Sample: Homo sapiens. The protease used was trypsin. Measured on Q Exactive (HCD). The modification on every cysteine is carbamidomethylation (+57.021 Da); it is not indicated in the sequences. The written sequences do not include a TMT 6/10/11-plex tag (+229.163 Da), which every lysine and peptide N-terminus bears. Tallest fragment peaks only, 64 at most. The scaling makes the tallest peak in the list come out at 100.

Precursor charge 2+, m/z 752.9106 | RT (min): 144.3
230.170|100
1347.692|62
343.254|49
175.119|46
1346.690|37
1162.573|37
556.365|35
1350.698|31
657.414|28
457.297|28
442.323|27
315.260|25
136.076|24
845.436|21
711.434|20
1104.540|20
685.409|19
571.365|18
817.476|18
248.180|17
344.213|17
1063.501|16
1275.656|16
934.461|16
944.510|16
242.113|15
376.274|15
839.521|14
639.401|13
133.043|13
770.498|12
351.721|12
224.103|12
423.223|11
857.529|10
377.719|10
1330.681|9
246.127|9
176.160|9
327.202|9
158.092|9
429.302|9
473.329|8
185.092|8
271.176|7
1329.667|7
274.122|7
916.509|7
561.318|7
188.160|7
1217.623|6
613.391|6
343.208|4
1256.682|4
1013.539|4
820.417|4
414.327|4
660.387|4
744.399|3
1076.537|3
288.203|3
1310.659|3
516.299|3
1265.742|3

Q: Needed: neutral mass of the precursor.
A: 1503.807 Da. Working: subtract the proton mass 1.00728 from the m/z, then multiply by 2.

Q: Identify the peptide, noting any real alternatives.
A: LVENCVCLLR (0.99)

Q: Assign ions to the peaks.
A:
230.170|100 whole tag
1347.692|62 ?
343.254|49 b1
175.119|46 y1
1346.690|37 ?
1162.573|37 y9
556.365|35 ?
1350.698|31 ?
657.414|28 a4
457.297|28 ?
442.323|27 b2
315.260|25 a1
136.076|24 ?
845.436|21 b5
711.434|20 ?
1104.540|20 b7
685.409|19 b4
571.365|18 b3
817.476|18 ?
248.180|17 ?
344.213|17 ?
1063.501|16 y8
1275.656|16 ?
934.461|16 y7
944.510|16 b6
242.113|15 ?
376.274|15 ?
839.521|14 ?
639.401|13 ?
133.043|13 immonium C(cam)
770.498|12 ?
351.721|12 ?
224.103|12 ?
423.223|11 ?
857.529|10 ?
377.719|10 ?
1330.681|9 ?
246.127|9 ?
176.160|9 ?
327.202|9 ?
158.092|9 y1-NH3
429.302|9 ?
473.329|8 ?
185.092|8 ?
271.176|7 y2-NH3
1329.667|7 ?
274.122|7 ?
916.509|7 a6
561.318|7 y4
188.160|7 ?
1217.623|6 b8
613.391|6 ?
343.208|4 ?
1256.682|4 ?
1013.539|4 ?
820.417|4 y6
414.327|4 a2
660.387|4 y5
744.399|3 precursor-NH3^2
1076.537|3 a7
288.203|3 y2
1310.659|3 ?
516.299|3 ?
1265.742|3 ?

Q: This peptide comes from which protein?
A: Catenin delta-1 (CTNND1, O60716), residues 575 to 584.